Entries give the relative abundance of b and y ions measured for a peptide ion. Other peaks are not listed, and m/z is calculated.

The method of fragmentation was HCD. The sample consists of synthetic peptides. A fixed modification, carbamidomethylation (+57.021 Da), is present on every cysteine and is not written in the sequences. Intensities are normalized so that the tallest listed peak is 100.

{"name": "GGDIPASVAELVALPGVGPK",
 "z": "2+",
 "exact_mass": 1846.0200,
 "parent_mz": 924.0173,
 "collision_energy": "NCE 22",
 "peakList": [[147.113, 7, "y1"], [230.077, 7, "b3"], [301.187, 17, "y3"], [343.161, 18, "b4"], [511.251, 10, "b6"], [554.330, 82, "y6"], [667.414, 30, "y7"], [697.352, 17, "b8"], [738.451, 53, "y8"], [752.940, 100, "y16²⁺"], [768.389, 13, "b9"], [837.519, 29, "y9"], [950.603, 15, "y10"], [1010.515, 38, "b11"], [1079.646, 33, "y11"], [1109.584, 24, "b12"], [1150.683, 36, "y12"], [1180.621, 20, "b13"], [1293.705, 21, "b14"], [1504.873, 25, "y16"]]}

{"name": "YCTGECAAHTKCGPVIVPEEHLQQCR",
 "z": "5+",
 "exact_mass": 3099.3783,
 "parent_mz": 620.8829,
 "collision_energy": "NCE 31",
 "peakList": [[175.119, 4, "y1"], [324.101, 27, "b2"], [335.150, 4, "y2"], [352.679, 1, "y5²⁺"], [399.521, 8, "y9³⁺"], [421.208, 11, "y6²⁺"], [425.149, 2, "b3"], [432.544, 1, "y10³⁺"], [463.208, 8, "y3"], [485.730, 15, "y7²⁺"], [531.880, 1, "b14³⁺"], [535.612, 5, "y13³⁺"], [550.251, 4, "y8²⁺"], [564.902, 2, "b15³⁺"], [591.267, 19, "y4"], [598.777, 100, "y9²⁺"], [602.597, 1, "b16³⁺"], [607.963, 1, "y15³⁺"], [611.213, 1, "b5"], [635.620, 1, "b17³⁺"], [648.312, 21, "y10²⁺"], [650.661, 2, "y16³⁺"], [684.344, 5, "y17³⁺"], [704.351, 15, "y5"], [704.854, 9, "y11²⁺"], [730.030, 5, "y18³⁺"], [753.709, 3, "y19³⁺"], [754.388, 5, "y12²⁺"], [777.388, 4, "y20³⁺"], [802.914, 3, "y13²⁺"], [830.732, 3, "y21³⁺"], [831.425, 6, "y14²⁺"], [841.410, 5, "y6"], [846.850, 1, "b15²⁺"], [873.746, 1, "y22³⁺"], [892.753, 5, "y23³⁺"], [903.392, 1, "b16²⁺"], [911.440, 2, "y15²⁺"], [926.435, 1, "y24³⁺"], [970.452, 3, "y7"], [975.488, 1, "y16²⁺"], [1026.012, 1, "y17²⁺"], [1099.495, 2, "y8"], [1196.548, 19, "y9"], [1295.616, 3, "y10"], [1408.700, 1, "y11"]]}

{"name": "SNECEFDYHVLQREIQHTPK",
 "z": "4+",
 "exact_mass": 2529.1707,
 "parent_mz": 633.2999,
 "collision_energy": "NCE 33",
 "peakList": [[147.113, 14, "y1"], [202.082, 63, "b2"], [244.166, 100, "y2"], [331.125, 35, "b3"], [345.213, 13, "y3"], [482.272, 2, "y4"], [491.155, 2, "b4"], [495.948, 15, "y12³⁺"], [504.783, 3, "y8²⁺"], [550.302, 28, "y13³⁺"], [568.812, 6, "y9²⁺"], [588.644, 15, "y14³⁺"], [610.331, 3, "y5"], [625.354, 25, "y10²⁺"], [637.667, 38, "y15³⁺"], [674.888, 31, "y11²⁺"], [680.681, 21, "y16³⁺"], [734.025, 27, "y17³⁺"], [743.418, 27, "y12²⁺"], [777.039, 4, "y18³⁺"], [824.950, 22, "y13²⁺"], [882.463, 25, "y14²⁺"], [955.997, 24, "y15²⁺"], [1020.518, 15, "y16²⁺"]]}

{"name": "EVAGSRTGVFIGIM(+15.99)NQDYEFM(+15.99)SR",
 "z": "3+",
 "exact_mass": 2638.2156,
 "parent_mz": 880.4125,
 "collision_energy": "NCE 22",
 "peakList": [[262.151, 33, "y2"], [409.186, 30, "y3"], [502.762, 30, "b10²⁺"], [556.255, 60, "y4"], [559.304, 22, "b11²⁺"], [587.814, 71, "b12²⁺"], [600.310, 12, "b6"], [603.248, 22, "y9²⁺"], [644.356, 34, "b13²⁺"], [676.766, 78, "y10²⁺"], [685.297, 59, "y5"], [717.874, 53, "b14²⁺"], [733.308, 27, "y11²⁺"], [761.819, 72, "y12²⁺"], [774.896, 24, "b15²⁺"], [818.361, 67, "y13²⁺"], [838.925, 58, "b16²⁺"], [848.361, 76, "y6"], [857.448, 58, "b9"], [891.895, 24, "y14²⁺"], [963.388, 95, "y7"], [977.970, 19, "b18²⁺"], [1004.516, 69, "b10"], [1042.491, 17, "b19²⁺"], [1091.446, 43, "y8"], [1117.600, 100, "b11"], [1174.621, 53, "b12"], [1205.489, 78, "y9"], [1206.060, 27, "y21²⁺"], [1287.706, 44, "b13"], [1352.525, 55, "y10"], [1434.741, 17, "b14"], [1522.630, 27, "y12"]]}

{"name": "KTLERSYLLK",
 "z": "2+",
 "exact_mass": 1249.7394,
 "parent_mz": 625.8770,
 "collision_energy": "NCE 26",
 "peakList": [[147.113, 71, "y1"], [260.197, 39, "y2"], [439.740, 12, "b7²⁺"], [496.282, 59, "b8²⁺"], [552.824, 98, "b9²⁺"], [561.830, 51, "y9²⁺"], [991.557, 71, "b8"], [1021.604, 22, "y8"], [1104.641, 100, "b9"], [1122.652, 49, "y9"]]}

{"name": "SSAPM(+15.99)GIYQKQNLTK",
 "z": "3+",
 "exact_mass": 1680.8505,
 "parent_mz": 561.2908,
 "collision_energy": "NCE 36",
 "peakList": [[147.113, 100, "y1"], [175.071, 68, "b2"], [248.160, 65, "y2"], [361.245, 30, "y3"], [475.287, 31, "y4"], [511.785, 16, "y8²⁺"], [568.327, 13, "y9²⁺"], [596.838, 40, "y10²⁺"], [603.346, 48, "y5"], [670.356, 49, "y11²⁺"], [718.882, 68, "y12²⁺"], [731.441, 69, "y6"], [859.500, 33, "y7"], [1022.563, 84, "y8"], [1192.668, 41, "y10"]]}

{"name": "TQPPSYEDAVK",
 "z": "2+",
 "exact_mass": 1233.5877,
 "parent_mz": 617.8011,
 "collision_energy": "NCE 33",
 "peakList": [[147.113, 9, "y1"], [230.114, 34, "b2"], [246.181, 1, "y2"], [317.218, 4, "y3"], [327.166, 1, "b3"], [432.245, 3, "y4"], [454.722, 18, "y8²⁺"], [503.248, 100, "y9²⁺"], [561.288, 2, "y5"], [724.351, 2, "y6"], [811.383, 6, "y7"], [908.436, 19, "y8"], [1005.489, 52, "y9"]]}

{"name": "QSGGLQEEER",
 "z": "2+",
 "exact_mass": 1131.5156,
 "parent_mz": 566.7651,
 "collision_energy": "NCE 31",
 "peakList": [[175.119, 28, "y1"], [216.098, 55, "b2"], [304.162, 31, "y2"], [345.656, 8, "y5²⁺"], [433.204, 26, "y3"], [443.225, 13, "b5"], [562.247, 74, "y4"], [690.305, 100, "y5"], [803.389, 15, "y6"], [860.411, 14, "y7"], [917.432, 69, "y8"], [1004.464, 22, "y9"]]}

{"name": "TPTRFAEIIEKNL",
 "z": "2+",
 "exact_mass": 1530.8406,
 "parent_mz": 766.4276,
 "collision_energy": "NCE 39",
 "peakList": [[132.102, 3, "y1"], [199.108, 7, "b2"], [246.145, 7, "y2"], [300.155, 1, "b3"], [337.685, 2, "b6²⁺"], [374.240, 10, "y3"], [402.206, 12, "b7²⁺"], [456.257, 8, "b4"], [458.748, 4, "b8²⁺"], [503.282, 3, "y4"], [603.325, 2, "b5"], [643.859, 1, "b11²⁺"], [674.362, 6, "b6"], [700.880, 3, "b12²⁺"], [803.405, 100, "b7"], [916.489, 52, "b8"], [1029.573, 20, "b9"], [1158.615, 24, "b10"], [1286.710, 4, "b11"]]}